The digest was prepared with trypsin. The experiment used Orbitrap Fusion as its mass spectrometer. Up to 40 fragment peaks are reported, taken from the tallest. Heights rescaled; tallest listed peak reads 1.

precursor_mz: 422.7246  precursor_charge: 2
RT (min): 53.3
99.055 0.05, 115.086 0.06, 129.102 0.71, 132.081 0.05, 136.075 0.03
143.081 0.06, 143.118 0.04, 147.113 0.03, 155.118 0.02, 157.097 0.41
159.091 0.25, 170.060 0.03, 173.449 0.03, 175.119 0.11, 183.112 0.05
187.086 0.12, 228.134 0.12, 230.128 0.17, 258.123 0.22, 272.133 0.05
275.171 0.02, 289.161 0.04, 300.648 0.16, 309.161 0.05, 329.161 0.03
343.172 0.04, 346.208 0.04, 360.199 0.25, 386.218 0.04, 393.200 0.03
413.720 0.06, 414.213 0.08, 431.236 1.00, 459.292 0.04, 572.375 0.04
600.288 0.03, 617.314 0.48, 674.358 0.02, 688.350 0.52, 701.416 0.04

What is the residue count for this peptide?
A total of 8 residues.

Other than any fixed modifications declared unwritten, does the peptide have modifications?
Nope.

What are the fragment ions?
  115.086 int AA-CO
  129.102 a(2)
  143.081 int AA
  157.097 b(2)
  159.091 imm W
  175.119 y(1)
  228.134 b(3)
  230.128 int AW-CO
  258.123 int AW
  272.133 y(2)-NH3
  289.161 y(2)
  300.648 y(5)-NH3 2+
  309.161 y(5) 2+
  329.161 int AWA
  343.172 y(3)-NH3
  360.199 y(3)
  386.218 a(4)
  413.720 precursor-H2O 2+
  414.213 b(4)
  431.236 y(4)
  600.288 y(5)-NH3
  617.314 y(5)
  688.350 y(6)

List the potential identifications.
* GVAWAANR: secure, 99%

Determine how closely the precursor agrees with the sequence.
The error is -0.6 ppm relative to the theoretical m/z of 422.7248.

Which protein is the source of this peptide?
Diaminopropionate ammonia-lyase (dpaL, A0ABV1D6T7, Enterocloster hominis), residues 129 to 136; it is shared, with other genes numbering 1.